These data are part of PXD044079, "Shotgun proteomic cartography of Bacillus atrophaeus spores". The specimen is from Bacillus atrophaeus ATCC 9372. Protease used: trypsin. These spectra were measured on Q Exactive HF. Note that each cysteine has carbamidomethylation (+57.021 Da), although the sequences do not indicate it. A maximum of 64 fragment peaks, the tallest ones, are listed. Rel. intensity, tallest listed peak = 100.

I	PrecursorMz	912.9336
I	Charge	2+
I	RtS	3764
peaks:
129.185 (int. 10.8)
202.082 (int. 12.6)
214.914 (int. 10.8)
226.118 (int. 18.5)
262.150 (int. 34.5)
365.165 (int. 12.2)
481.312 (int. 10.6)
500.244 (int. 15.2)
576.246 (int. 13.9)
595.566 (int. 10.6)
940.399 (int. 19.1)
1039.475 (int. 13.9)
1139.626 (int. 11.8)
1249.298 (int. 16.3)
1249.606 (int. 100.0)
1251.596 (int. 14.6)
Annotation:
202.082	int SN
226.118	b2-H2O
262.150	y2
500.244	b9 2+
576.246	b5
940.399	y8
1039.475	y9
1249.606	y11
Ranking:
1. DKSNMPLVNAQSYDSR (0.90)
Molecular formula: C75H121N23O28S | Calculated monoisotopic mass: 1823.8472 Da | Error: +3.0 ppm | Cleavages seen: 5 of 15 | Protein's organism: Bacillus atrophaeus | Order not shown by the fragments: D1-M5, P6-L7, A10-D14, S15-R16